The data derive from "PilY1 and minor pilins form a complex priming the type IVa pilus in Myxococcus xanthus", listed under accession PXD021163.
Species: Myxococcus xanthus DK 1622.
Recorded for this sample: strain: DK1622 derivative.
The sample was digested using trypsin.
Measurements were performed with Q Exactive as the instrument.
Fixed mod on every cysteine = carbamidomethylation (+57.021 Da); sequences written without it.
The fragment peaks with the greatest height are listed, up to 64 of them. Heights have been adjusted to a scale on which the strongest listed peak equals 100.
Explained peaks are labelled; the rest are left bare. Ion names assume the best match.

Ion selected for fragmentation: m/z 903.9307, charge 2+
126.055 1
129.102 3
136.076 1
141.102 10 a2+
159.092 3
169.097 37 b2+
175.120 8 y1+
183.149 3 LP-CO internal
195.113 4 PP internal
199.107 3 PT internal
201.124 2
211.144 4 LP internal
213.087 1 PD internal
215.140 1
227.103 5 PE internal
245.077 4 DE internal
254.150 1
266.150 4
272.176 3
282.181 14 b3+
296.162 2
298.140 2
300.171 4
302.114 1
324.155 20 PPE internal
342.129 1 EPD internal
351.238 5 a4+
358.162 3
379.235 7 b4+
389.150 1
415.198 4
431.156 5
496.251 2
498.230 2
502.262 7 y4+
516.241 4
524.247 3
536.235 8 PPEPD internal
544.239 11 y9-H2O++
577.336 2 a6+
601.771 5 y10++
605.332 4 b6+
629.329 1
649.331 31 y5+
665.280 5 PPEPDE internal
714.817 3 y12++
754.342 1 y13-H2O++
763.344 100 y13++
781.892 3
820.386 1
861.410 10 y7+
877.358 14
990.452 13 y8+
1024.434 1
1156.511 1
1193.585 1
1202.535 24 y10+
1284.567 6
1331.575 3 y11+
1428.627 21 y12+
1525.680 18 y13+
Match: PALPPEPDEPDFPTER
Posterior probability: 99%
Modifications: none
Monoisotopic mass: 1805.8472 Da
Mass error: -0.2 ppm
Protein's organism: Myxococcus xanthus
Order not shown by the fragments: P1-A2, P7-D8, P10-D11, P13-E15